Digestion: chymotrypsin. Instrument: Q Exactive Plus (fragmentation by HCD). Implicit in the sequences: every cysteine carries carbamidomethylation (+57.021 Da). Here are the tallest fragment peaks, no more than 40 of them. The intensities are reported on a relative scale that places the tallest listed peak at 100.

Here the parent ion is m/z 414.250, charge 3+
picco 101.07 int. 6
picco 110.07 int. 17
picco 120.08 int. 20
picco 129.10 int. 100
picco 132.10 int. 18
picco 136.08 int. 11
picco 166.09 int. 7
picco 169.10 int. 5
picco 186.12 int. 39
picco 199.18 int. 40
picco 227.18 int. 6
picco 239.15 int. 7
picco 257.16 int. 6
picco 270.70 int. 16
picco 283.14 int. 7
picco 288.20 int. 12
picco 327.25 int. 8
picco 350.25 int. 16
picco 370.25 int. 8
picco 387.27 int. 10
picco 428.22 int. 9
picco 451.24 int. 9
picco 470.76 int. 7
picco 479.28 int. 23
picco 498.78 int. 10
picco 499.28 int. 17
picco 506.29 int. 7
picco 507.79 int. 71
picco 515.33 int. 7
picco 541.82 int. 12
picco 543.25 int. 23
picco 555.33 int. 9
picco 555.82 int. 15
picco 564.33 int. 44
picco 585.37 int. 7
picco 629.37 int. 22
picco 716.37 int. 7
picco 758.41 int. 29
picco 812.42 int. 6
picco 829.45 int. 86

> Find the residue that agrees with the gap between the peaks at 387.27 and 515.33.
The two peaks differ by 128.06; this matches glutamine (Q), residue mass 128.06.

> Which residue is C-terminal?
L/I, that is, leucine or isoleucine.

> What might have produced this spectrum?
ILGKAENQVRL
Estimated probability: 99%

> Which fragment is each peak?
imm(Q) = 101.07, y1 = 132.10, internal-GK = 186.12, a2 = 199.18, b2 = 227.18, internal-GKA = 257.16, y2 = 288.20, y3-17 = 370.25, y3 = 387.27, y8-17^2 = 470.76, y8^2 = 479.28, y9-18^2 = 498.78, y9^2 = 507.79, y4 = 515.33, b10^2 = 555.33, y10-17^2 = 555.82, y10^2 = 564.33, y5 = 629.37, y6 = 758.41, y7-17 = 812.42, y7 = 829.45

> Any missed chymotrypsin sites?
1, on the C-terminal side of L2.

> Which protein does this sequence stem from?
Neurofascin (NFASC, O94856), residues 506 to 516.

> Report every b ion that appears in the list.
b2 and b10.

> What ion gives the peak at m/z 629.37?
Peak at m/z 629.37, assigned y5: the last 5 residues (NQVRL), charge 1+.